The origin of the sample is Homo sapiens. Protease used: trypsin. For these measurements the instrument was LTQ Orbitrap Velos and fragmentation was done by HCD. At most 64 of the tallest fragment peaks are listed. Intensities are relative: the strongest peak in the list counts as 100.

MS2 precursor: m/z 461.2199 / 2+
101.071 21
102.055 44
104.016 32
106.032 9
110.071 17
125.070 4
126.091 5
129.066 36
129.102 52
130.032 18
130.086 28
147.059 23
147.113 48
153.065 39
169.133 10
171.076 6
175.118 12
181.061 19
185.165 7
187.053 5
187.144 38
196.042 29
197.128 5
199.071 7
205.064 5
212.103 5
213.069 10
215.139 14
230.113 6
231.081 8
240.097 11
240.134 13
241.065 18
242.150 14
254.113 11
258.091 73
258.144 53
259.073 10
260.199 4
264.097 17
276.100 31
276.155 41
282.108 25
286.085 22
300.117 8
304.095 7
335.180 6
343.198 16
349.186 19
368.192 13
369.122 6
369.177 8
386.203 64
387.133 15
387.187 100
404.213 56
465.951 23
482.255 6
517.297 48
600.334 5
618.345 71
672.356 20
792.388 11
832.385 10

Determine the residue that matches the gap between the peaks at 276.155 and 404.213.
The spacing comes out at 128.058. That corresponds to glutamine (Q), residue mass 128.059.

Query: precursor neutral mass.
By the relation M = (m/z − 1.00728) × 2, M is 920.425 Da.

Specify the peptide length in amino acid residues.
Peptide length = 7 residues.

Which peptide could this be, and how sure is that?
1) EC[Propionamide]TIQEK (90%)

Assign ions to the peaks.
147.113: y1, 276.155: y2, 404.213: y3, 517.297: y4, 618.345: y5, 792.388: y6, 304.095: b2, 129.102: y1-18, 130.086: y1-17, 258.144: y2-18, 386.203: y3-18, 387.187: y3-17, 600.334: y5-18, 286.085: b2-18, 387.133: b3-18, 102.055: a1, 276.100: a2, 187.144: internal-TI-28, 197.128: internal-TI-18, 215.139: internal-TI, 242.150: internal-IQ, 343.198: internal-TIQ, 101.071: immonium Q

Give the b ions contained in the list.
b2.

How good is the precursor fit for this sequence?
From the calculated m/z, 461.2209, an error of -2.3 ppm follows.

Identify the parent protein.
PHD finger-like domain-containing protein 5A (PHF5A, Q7RTV0), residues 74 to 80.

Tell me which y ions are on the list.
y1, y2, y3, y4, y5 and y6.